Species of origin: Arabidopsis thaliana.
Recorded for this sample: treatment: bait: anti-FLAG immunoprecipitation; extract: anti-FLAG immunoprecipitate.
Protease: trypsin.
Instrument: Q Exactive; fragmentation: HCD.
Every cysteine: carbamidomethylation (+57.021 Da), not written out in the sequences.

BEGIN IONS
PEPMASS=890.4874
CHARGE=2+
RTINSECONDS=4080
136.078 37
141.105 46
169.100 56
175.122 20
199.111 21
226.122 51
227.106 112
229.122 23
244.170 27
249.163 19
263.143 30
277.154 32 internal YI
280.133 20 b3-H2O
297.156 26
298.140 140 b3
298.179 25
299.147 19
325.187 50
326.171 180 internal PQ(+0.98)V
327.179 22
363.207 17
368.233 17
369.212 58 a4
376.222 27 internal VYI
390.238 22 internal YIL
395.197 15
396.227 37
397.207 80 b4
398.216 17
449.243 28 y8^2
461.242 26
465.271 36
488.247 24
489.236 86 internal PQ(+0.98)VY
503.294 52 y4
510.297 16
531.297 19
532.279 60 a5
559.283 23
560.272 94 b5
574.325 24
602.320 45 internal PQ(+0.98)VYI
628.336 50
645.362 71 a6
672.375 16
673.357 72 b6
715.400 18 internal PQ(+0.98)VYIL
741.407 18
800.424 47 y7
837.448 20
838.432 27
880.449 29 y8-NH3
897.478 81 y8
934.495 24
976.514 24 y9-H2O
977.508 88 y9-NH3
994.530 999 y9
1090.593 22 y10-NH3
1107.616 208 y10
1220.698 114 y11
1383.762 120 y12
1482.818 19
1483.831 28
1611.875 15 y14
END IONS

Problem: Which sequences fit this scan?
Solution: APQ(+0.98)VYILPPPAEQLSR
ID confidence: 99%